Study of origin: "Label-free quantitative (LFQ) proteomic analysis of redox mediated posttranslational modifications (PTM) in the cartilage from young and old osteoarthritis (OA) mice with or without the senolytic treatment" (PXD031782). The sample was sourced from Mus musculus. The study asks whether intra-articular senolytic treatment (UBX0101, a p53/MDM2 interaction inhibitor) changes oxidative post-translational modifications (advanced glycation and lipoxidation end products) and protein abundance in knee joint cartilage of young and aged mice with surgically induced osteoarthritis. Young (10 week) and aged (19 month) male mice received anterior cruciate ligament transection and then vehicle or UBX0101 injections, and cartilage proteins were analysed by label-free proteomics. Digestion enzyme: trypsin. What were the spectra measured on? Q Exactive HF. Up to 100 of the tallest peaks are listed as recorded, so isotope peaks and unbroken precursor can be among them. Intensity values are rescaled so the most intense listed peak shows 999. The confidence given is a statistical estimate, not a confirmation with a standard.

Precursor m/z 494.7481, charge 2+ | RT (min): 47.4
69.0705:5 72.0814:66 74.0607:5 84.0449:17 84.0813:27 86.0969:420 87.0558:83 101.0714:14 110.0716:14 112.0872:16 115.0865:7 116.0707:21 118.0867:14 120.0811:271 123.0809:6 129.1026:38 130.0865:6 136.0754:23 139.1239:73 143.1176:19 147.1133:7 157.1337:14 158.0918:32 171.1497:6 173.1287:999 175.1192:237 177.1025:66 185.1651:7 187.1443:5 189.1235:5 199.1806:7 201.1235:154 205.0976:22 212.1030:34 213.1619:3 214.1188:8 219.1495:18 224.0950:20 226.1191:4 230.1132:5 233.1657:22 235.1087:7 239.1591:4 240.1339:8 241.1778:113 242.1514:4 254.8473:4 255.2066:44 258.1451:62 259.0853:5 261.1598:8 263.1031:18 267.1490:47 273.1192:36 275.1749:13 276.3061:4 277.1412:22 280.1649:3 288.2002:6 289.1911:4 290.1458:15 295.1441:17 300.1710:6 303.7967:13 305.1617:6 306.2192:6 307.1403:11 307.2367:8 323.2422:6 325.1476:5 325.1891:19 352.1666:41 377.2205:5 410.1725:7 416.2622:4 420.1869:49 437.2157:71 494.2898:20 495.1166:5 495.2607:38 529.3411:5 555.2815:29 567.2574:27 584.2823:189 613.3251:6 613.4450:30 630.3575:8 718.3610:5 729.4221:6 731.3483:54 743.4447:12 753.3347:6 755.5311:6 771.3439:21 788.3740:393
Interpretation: SLGFFFDR
Estimated confidence: firm, 99%
Close rivals: none close
Mods: none
Cleavages seen: 6 of 7
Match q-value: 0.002
Interpreted peaks: 86.10 (Imm-L/I) | 112.09 (Imm-R-NH3) | 120.08 (Imm-F) | 158.09 (y1-NH3) | 173.13 (a2) | 175.12 (y1) | 177.10 (internal GF-CO) | 201.12 (b2) | 205.10 (internal GF) | 235.11 (internal FD-CO) | 240.13 (b3-H2O) | 258.15 (b3) | 263.10 (internal FD) | 267.15 (internal FF-CO) | 273.12 (y2-NH3) | 290.15 (y2) | 295.14 (internal FF) | 352.17 (internal GFF) | 410.17 (internal FFD) | 420.19 (y3-NH3) | 437.22 (y3) | 567.26 (y4-NH3) | 584.28 (y4) | 731.35 (y5) | 771.34 (y6-NH3) | 788.37 (y6)